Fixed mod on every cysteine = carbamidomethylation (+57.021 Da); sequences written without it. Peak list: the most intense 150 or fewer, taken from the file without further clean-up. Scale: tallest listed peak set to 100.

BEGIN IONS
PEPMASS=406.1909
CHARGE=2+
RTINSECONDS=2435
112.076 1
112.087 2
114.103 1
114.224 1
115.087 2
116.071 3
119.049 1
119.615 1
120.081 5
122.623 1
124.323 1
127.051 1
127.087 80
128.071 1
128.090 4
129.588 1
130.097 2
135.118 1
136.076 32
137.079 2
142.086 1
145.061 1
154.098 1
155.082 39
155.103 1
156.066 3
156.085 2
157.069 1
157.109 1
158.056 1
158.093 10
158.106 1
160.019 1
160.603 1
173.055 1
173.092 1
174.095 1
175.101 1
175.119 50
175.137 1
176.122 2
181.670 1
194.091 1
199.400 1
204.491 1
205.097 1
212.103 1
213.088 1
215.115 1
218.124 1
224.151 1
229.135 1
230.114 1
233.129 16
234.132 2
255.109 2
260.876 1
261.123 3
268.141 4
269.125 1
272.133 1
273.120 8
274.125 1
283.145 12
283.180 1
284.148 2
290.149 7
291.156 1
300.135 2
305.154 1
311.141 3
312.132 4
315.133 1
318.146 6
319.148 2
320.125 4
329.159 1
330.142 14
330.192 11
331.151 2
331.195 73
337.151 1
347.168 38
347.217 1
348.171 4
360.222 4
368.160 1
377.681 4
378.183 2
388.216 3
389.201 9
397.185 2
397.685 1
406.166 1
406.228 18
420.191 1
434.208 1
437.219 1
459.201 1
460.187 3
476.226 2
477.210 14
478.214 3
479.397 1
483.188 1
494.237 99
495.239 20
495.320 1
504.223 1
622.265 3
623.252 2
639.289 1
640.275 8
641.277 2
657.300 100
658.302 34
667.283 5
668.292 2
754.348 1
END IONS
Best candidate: GPYFGDR 0.99
Theoretical neutral mass: 810.3661 Da
Error: +1.5 ppm
Share of listed intensity explained: 77%
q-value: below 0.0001
Protein match: Chaperonin GroEL 1 (groEL1, P9WPE9)
Location: 276-282
Species: Mycobacterium tuberculosis
Observed mass: 810.367 Da
Stretches of unproven order: none
Fragment assignments:
ion	m/z
immonium R-17	112.087
immonium F	120.081
a2	127.087
a2+i	128.090
immonium Y	136.076
immonium Y+i	137.079
int(GD-28)	145.061
b2	155.082
b2+i	156.085
y1-18	157.109
y1-17	158.093
int(GD)	173.055
y1	175.119
y1+i	176.122
int(FG)	205.097
int(PY-28)	233.129
int(PY-28)+i	234.132
int(PY)	261.123
y2-18	272.133
y2-17	273.120
y2-17+i	274.125
int(YF-28)	283.145
int(YF-28)+i	284.148
y2	290.149
b3-18	300.135
int(YF)	311.141
b3	318.146
b3+i	319.148
int(FGD)	320.125
y3-18	329.159
y3-17	330.142
y3	347.168
y3+i	348.171
int(YFG)	368.160
y6^2	377.681
y6^2+i	378.183
precursor-18^2	397.185
precursor-18^2+i	397.685
y4-18	476.226
y4-17	477.210
y4-17+i	478.214
int(YFGD)	483.188
y4	494.237
y4+i	495.239
b5-18	504.223
y5-18	639.289
y5-17	640.275
y5-17+i	641.277
y5	657.300
y5+i	658.302
y6	754.348

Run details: The sample was obtained from Mycobacterium tuberculosis H37Rv. The protein sample was treated with trypsin for digestion. These spectra were measured on Orbitrap Eclipse.